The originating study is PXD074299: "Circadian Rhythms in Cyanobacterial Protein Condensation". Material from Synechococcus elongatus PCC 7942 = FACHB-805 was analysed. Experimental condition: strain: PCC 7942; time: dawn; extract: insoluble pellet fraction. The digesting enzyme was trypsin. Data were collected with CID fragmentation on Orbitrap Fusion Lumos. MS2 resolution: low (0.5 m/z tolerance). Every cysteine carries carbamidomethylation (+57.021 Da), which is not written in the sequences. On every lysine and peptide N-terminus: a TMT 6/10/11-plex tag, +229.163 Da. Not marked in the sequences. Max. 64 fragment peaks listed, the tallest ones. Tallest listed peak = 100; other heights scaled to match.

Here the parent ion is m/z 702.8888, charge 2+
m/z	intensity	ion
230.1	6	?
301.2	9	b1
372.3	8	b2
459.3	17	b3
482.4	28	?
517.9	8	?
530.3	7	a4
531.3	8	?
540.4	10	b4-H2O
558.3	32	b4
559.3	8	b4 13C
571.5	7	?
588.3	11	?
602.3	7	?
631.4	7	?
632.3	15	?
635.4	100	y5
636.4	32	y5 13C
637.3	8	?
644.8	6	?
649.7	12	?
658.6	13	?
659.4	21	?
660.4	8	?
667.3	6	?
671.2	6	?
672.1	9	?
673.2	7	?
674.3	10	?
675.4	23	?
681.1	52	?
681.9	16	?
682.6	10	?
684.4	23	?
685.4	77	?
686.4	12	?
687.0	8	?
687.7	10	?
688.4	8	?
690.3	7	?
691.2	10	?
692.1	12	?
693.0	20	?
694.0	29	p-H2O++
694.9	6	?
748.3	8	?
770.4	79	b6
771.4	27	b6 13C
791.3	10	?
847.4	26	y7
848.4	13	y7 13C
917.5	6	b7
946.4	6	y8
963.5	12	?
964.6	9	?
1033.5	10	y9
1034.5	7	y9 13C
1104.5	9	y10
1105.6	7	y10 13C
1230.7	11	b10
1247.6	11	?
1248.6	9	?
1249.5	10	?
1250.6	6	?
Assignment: AASVPDFLAER
Probability: 0.99
PTMs: only the fixed ones; Chemical formula: C60[13C]4H102N15[15N]O19; Cleavages seen: 7 of 10; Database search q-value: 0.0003; Measured neutral mass: 1403.763 Da